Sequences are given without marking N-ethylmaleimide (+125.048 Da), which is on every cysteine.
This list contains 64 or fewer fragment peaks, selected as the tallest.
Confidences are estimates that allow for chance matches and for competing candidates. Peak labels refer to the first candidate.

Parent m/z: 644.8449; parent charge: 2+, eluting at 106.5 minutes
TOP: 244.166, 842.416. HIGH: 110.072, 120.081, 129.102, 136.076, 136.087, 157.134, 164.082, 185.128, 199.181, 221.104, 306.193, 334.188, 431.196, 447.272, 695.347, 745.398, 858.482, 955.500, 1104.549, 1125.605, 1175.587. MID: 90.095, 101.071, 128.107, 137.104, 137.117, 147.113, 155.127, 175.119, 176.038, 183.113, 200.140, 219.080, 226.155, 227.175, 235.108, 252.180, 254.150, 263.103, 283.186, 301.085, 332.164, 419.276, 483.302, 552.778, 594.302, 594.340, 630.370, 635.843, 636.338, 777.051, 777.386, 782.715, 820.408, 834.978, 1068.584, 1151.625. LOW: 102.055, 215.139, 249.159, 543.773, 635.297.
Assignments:
- 175.119: y1
- 594.302: y5
- 695.347: y6
- 842.416: y7
- 955.500: y8
- 1068.584: y9
- 1125.605: y10
- 164.082: b1
- 221.104: b2
- 334.188: b3
- 447.272: b4
- 594.340: b5
- 136.087: a1
- 306.193: a3
- 419.276: a4
- 635.843: p-H2O(2+)
- 110.072: Imm-H
- 120.081: Imm-F
Rank 1: [Delta:H(2)C(2)]-HGLIFTTGFNR
ID confidence: 85%
Lower-ranked matches: something else 15%
Modified residues: an acetaldehyde adduct on the N-terminus; Error: +2.2 ppm; Matched intensity: 40%; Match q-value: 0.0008; Taxon: Drosophila melanogaster; Observed mass: 1287.675 Da; Stretches of unproven order: T7-N10

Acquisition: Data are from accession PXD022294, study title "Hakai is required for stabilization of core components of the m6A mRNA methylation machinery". Sample origin: Drosophila melanogaster. Experimental condition: strain: S2R+; material: cells; silac mix: Hakai knockdown (heavy) vs lacZ control knockdown (light), forward. Peptides were generated by digestion with trypsin. Fragmentation: HCD; instrument: Q Exactive Plus.